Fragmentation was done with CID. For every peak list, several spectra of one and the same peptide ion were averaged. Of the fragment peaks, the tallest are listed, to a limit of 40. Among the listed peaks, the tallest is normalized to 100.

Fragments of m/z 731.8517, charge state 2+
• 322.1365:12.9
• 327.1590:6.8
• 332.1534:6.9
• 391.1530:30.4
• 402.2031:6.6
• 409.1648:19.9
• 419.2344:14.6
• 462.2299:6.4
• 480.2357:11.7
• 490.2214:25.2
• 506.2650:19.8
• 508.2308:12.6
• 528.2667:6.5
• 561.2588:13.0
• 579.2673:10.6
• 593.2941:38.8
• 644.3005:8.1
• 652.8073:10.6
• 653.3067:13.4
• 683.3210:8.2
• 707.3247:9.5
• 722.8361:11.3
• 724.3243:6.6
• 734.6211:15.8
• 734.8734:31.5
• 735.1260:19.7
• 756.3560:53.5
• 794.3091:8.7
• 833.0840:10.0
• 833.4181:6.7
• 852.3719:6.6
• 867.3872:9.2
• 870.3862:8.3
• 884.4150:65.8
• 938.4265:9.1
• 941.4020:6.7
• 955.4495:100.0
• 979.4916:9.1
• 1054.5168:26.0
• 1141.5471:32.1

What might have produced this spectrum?
1. SAYSVAQYSSPFR (confident)

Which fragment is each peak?
955.4495 y8, 884.4150 y7, 756.3560 y6, 593.2941 y5, 1141.5471 y10, 391.1530 b4-H2O, 1054.5168 y9, 490.2214 b5-H2O, 409.1648 b4, 506.2650 y4, 419.2344 y3, 653.3067 y11 2+ isotope, 561.2588 b6-H2O, 322.1365 b3, 508.2308 b5, 480.2357 a5, 722.8361 precursor-H2O 2+, 579.2673 b6, 652.8073 y11 2+, 707.3247 b7, 867.3872 y7-NH3, 938.4265 y8-NH3, 870.3862 b8, 644.3005 y11-NH3 2+, 332.1534 SPF internal, 852.3719 b8-H2O, 402.2031 y3-NH3, 462.2299 VAQY internal